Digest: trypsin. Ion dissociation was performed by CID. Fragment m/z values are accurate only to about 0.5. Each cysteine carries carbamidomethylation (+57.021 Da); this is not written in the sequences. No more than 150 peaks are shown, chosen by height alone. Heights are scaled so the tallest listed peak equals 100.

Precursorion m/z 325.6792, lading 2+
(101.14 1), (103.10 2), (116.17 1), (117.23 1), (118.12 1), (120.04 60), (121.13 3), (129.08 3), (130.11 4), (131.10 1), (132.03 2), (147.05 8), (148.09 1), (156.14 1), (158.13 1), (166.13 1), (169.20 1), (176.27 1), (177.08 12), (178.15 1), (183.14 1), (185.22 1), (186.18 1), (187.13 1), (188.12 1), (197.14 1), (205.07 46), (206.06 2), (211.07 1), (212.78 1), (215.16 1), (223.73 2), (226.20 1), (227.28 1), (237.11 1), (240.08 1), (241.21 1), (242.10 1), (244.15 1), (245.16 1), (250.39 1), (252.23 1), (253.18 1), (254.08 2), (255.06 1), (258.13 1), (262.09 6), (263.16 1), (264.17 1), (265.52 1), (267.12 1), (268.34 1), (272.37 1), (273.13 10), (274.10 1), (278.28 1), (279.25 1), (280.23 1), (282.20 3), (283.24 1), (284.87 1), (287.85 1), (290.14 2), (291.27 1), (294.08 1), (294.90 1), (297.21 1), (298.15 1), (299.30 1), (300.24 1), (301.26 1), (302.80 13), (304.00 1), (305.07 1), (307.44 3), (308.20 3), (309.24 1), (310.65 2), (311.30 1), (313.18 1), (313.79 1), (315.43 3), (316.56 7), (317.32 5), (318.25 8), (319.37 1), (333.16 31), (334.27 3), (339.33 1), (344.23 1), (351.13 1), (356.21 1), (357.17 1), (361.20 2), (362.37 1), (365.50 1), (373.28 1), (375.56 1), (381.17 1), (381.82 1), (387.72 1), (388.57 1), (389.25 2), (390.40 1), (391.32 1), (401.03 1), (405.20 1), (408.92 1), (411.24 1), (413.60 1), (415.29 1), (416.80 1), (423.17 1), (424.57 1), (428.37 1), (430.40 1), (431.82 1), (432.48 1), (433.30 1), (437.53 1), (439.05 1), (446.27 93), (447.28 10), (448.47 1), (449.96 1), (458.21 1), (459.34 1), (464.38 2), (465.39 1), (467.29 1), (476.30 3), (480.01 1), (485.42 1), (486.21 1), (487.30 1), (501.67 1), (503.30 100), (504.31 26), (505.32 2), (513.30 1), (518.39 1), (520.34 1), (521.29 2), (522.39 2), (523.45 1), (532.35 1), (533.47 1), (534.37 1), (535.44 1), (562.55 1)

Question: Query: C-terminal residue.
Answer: That is valine (V).

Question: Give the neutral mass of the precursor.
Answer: A neutral mass of 649.344 Da follows from (m/z − 1.00728) × 2.

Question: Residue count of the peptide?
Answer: 7 residues in total.

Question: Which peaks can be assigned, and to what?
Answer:
333.16 y4+
446.27 y5+
318.25 b3+
177.08 a2+
205.07 y2+ or b2+
120.04 F immonium
447.28 y5+ isotope

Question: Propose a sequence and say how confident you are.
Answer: GFIGASV
Posterior probability: 0.85

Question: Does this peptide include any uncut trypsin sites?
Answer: No missed sites.

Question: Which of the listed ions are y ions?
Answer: y4 and y5.

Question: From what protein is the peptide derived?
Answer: CTP synthase (pyrG, P13242), residues 523 to 529.

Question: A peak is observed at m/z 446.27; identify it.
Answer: That's y5+ at m/z 446.27, in other words the last 5 residues (IGASV), charge 1+.